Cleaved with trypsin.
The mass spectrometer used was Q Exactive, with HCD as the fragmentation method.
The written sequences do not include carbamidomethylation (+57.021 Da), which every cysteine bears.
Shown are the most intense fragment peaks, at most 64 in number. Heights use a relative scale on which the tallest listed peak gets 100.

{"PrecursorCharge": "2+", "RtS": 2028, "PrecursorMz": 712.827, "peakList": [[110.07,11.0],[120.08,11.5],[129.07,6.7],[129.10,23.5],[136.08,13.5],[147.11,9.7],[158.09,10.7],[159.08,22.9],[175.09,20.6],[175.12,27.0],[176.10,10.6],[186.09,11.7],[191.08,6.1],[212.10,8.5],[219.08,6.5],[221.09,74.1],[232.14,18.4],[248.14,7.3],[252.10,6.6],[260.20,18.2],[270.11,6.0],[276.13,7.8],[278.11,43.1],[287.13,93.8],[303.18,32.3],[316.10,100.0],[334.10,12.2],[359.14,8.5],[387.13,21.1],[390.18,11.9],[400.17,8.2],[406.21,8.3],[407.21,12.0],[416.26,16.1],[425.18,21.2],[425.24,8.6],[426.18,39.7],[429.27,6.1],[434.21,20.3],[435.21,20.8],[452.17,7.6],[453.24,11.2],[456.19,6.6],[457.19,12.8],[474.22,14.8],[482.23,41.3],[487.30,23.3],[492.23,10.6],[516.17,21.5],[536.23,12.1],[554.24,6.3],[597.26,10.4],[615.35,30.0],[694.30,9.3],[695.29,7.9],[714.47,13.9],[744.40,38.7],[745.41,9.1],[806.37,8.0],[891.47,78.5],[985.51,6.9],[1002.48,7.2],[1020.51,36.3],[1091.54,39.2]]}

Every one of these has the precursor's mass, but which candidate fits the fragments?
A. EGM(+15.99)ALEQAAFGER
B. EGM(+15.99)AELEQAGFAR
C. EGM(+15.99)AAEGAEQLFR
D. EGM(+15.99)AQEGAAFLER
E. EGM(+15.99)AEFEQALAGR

Final answer: E, EGM(+15.99)AEFEQALAGR. Matched b and y fragment ions: 4 for A, 5 for B, 4 for C, 4 for D and 11 for E.

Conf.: high, 99%
Fragment assignments: {"b3-H2O": 316.10, "y8": 891.47, "y10": 1091.54, "y7": 744.40, "y9": 1020.51, "y3": 303.18, "y6": 615.35, "y1": 175.12, "y5": 487.30, "a2": 159.08, "b5-H2O": 516.17, "b4-H2O": 387.13, "y2": 232.14, "y4": 416.26, "b3": 334.10, "immonium F": 120.08, "y1-NH3": 158.09, "int. AG": 129.07, "int. M(+15.99)A": 219.08, "int. M(+15.99)A-CO": 191.08, "b3-CH4SO": 270.11}